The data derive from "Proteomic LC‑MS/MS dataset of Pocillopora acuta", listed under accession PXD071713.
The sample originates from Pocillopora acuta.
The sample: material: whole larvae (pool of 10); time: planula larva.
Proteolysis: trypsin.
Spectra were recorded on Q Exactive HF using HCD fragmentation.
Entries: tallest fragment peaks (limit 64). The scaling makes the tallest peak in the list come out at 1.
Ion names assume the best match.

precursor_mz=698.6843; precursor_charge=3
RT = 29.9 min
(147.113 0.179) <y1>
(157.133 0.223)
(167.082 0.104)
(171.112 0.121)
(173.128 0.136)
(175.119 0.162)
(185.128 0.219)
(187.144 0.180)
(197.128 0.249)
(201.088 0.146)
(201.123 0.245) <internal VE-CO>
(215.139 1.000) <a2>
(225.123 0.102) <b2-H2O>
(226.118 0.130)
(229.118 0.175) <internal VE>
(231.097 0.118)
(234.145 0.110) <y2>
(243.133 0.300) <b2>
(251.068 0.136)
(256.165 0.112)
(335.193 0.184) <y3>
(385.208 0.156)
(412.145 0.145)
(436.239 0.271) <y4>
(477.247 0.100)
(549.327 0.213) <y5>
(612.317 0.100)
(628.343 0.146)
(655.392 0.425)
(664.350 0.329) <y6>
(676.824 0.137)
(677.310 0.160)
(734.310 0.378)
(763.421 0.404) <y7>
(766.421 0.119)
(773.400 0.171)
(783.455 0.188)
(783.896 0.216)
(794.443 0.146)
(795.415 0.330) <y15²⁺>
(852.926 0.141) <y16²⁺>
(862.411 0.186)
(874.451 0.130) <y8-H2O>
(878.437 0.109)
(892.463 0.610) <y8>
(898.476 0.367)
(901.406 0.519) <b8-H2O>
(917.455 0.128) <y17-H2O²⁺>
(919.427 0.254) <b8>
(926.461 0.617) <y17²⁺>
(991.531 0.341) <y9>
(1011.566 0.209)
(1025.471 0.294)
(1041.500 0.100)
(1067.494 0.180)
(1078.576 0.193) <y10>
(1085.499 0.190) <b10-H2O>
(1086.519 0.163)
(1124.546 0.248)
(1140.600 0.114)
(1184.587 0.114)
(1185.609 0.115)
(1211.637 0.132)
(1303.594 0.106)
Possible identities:
1. EIFDSRGNPSVEVDITTSK: 99%
Elemental formula: C89H144N24O34
Calculated mass: 2093.0277 Da
Measured neutral mass: 2093.031 Da
Order not shown by the fragments: E1-I2, S5-N8